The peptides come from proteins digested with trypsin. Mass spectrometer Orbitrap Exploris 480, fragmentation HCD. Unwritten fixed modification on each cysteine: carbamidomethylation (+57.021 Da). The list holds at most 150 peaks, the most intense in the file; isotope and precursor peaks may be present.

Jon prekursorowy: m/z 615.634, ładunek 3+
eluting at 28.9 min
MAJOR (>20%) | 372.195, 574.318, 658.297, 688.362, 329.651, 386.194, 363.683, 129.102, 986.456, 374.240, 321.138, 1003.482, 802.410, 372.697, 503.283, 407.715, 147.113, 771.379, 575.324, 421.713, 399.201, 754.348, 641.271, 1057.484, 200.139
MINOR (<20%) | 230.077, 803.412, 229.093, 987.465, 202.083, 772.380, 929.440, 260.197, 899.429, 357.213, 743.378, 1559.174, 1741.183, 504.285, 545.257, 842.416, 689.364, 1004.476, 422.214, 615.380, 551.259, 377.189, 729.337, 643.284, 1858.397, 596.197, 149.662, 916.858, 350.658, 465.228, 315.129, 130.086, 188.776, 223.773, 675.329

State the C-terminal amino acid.
K, lysine.

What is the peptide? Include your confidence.
KYHDNIASNNNAENLK [very high, 99%]

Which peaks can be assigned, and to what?
574.318 y5 | 658.297 b5 | 688.362 y6 | 329.651 b5^2+ | 386.194 b6^2+ | 129.102 y1-H2O | 986.456 y9-NH3 | 374.240 y3 | 321.138 b5-NH3^2+ | 1003.482 y9 | 802.410 y7 | 503.283 y4 | 147.113 y1 | 771.379 b6 | 575.324 y5 iso1 | 421.713 b7^2+ | 754.348 b6-NH3 | 641.271 b5-NH3 | 1057.484 y10-NH3 | 230.077 internal DN | 803.412 y7 iso1 | 229.093 internal NN | 987.465 y9-NH3 iso1 | 202.083 internal SN | 772.380 b6 iso1 | 929.440 b8 | 260.197 y2 | 899.429 y8-NH3 | 357.213 y3-NH3 | 504.285 y4 iso1 | 842.416 b7 | 689.364 y6 iso1 | 1004.476 y9 iso1 | 422.214 b7^2+ iso1 | 377.189 b6-H2O^2+ | 465.228 b8^2+ | 315.129 internal NAE | 130.086 y1-NH3